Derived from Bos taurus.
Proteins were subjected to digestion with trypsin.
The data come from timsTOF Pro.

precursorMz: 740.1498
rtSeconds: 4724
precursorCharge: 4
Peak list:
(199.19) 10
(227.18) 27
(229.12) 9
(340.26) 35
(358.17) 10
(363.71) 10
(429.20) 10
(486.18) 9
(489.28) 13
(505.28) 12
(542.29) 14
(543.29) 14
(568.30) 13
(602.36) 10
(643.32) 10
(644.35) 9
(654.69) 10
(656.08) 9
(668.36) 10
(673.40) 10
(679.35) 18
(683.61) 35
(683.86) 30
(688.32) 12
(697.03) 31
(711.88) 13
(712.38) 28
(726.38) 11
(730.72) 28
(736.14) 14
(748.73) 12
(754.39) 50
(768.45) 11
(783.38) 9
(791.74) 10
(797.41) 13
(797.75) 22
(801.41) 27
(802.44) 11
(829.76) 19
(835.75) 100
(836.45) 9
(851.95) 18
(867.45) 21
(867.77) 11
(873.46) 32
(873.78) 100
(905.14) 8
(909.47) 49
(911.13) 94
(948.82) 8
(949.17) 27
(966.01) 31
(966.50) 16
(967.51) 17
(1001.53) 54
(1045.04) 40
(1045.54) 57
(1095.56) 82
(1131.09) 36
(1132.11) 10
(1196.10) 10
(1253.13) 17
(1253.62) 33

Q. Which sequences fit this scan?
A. ILLLDEATSALDTESEKVVQEALDKAR, secure

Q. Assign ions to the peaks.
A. [(489.28, "y4"), (602.36, "y5"), (673.40, "y6"), (802.44, "y7"), (851.95, "y15++"), (568.30, "y15+++"), (909.47, "y16++"), (966.01, "y17++"), (644.35, "y17+++"), (1001.53, "y18++"), (1045.04, "y19++"), (697.03, "y19+++"), (1095.56, "y20++"), (730.72, "y20+++"), (1131.09, "y21++"), (754.39, "y21+++"), (797.41, "y22+++"), (1253.13, "y23++"), (835.75, "y23+++"), (873.46, "y24+++"), (911.13, "y25+++"), (683.61, "y25++++"), (948.82, "y26+++"), (711.88, "y26++++"), (227.18, "b2"), (340.26, "b3"), (768.45, "b7"), (429.20, "internal-LDEA"), (683.86, "y25++++ iso1"), (797.75, "y22+++ iso1"), (1045.54, "y19++ iso1"), (1253.62, "y23++ iso1")]